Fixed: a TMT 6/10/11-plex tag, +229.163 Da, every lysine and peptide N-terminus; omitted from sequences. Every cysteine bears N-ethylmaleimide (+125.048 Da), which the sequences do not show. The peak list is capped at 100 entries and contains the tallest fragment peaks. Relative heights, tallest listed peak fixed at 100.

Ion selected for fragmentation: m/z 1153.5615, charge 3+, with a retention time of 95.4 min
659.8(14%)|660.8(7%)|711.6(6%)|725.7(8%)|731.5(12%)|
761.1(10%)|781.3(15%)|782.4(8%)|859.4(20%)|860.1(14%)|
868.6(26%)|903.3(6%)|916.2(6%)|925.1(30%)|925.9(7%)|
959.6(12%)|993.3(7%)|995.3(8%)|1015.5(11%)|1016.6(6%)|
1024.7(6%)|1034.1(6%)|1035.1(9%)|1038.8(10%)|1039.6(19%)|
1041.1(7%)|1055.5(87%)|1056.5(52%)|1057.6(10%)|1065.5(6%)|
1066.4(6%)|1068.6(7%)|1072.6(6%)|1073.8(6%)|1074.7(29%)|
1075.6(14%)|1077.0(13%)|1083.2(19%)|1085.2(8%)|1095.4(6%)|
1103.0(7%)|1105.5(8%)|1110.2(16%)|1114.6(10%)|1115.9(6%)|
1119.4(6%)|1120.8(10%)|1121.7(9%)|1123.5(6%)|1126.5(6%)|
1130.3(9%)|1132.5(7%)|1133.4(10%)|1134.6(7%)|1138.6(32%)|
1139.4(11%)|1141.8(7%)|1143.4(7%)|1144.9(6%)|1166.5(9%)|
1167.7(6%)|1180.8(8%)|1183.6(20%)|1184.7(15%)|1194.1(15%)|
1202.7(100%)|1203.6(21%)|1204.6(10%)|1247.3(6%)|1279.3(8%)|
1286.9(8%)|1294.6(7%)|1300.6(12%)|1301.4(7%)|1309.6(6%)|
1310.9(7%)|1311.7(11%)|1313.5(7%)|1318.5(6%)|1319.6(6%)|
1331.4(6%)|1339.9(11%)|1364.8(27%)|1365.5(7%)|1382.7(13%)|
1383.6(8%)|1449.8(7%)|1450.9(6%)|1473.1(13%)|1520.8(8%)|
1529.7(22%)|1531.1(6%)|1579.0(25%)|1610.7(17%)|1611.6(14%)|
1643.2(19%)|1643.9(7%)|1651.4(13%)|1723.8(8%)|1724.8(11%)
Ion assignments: 731.5 y6, 859.4 y7, 1055.5 y9, 1183.6 y10, 1311.7 y11, 1382.7 y12, 1610.7 y13, 1723.8 y14, 781.3 b4, 1015.5 b6, 1318.5 b9, 659.8 b9^2, 868.6 b13^2, 925.1 b14^2, 1038.8 b15^2, 1074.7 b16^2, 1138.6 b17^2, 1202.7 b18^2, 1364.8 b21^2, 1473.1 b23^2, 1579.0 b25^2, 1166.5 y10-NH3, 1300.6 b20^2 or b9-H2O, 782.4 b4+i, 1016.6 b6+i, 1056.5 y9+i, 1167.7 y10-NH3+i, 1184.7 y10+i, 1383.6 y12+i, 1611.6 y13+i
Likeliest peptide: FEFQPHMGDMASQLCAQQPVQSELVQR (high)
Modified residues: only the fixed ones; Elemental formula: C147[13C]4H233N40[15N]O46S3; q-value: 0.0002; Source protein: SLIT-ROBO Rho GTPase-activating protein 2 (Srgap2, Q91Z67); Position in protein: 343-369; Organism: Mus musculus; Observed mass: 3457.663 Da; Residues whose order the peaks leave open: F1-Q4, P5-H6, M7-D9, M10-Q13, P19-V20, S22-E23, L24-V25, Q26-R27

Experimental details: Organism of origin: Mus musculus. Proteolytic enzyme: trypsin. Instrument and fragmentation method: LTQ Orbitrap Velos, CID. Expect fragment mass errors of up to 0.5 m/z.